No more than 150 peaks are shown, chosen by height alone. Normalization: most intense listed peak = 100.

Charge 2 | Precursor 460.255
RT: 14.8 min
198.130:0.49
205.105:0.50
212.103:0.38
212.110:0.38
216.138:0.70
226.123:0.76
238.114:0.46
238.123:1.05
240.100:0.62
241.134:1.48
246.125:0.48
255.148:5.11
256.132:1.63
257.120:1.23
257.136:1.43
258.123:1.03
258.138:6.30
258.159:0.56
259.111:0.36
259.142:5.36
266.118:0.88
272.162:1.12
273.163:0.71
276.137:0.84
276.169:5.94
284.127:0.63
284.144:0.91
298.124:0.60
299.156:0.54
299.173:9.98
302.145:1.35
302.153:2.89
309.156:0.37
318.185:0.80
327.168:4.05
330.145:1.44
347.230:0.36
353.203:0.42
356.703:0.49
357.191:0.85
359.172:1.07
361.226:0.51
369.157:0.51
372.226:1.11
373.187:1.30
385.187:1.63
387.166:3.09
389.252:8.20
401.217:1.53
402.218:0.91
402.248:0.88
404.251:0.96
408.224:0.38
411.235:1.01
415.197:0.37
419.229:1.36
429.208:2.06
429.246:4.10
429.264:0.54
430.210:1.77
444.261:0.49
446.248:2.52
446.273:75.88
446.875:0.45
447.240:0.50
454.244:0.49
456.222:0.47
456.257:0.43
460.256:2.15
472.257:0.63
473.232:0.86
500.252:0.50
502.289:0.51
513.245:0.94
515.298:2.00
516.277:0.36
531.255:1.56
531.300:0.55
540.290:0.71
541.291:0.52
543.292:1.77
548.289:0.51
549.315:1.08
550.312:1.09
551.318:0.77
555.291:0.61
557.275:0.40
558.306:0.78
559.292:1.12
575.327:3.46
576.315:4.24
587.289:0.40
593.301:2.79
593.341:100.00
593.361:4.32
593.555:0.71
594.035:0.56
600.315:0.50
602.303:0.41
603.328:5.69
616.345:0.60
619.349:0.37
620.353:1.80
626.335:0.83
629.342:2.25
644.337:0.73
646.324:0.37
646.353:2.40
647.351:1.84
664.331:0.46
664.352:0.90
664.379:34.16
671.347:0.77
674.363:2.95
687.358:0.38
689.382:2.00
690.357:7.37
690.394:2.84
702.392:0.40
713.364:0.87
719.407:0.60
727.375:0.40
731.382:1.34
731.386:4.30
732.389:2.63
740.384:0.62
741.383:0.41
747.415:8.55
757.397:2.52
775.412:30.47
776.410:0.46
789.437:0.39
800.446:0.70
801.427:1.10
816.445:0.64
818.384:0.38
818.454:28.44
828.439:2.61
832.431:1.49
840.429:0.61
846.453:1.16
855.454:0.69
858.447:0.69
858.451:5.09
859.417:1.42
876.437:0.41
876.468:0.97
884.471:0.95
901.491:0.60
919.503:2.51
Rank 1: TAT(-h2o)AFGITR (90%)
Elemental formula: C41H66N12O12; Matched intensity: 64%; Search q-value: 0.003; Neutral mass: 918.495 Da; Stretches of unproven order: T8-R9
Interpreted peaks:
238.123: b3-18
256.132: b3
258.159: y2-18
272.162: int. GIT
276.137: int. AFG
276.169: y2
299.173: a4
302.153: int. T(-h2o)AF
309.156: b4-18
318.185: int. FGI
327.168: b4
359.172: int. T(-h2o)AFG
372.226: y3-17
373.187: int. AT(-h2o)AF
389.252: y3
401.217: y8-17(2+)
419.229: int. FGIT
429.246: y4-17
446.273: y4
456.222: b5-18
460.256: precursor(2+)
513.245: b6-18
531.255: b6
575.327: y5-18
576.315: y5-17
593.341: y5
616.345: a7
626.335: b7-18
644.337: b7
664.379: y6
727.375: b8-18
747.415: y7
800.446: y8-18
801.427: y8-17
818.454: y8
919.503: precursor

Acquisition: Digested with trypsin. The data come from timsTOF Pro.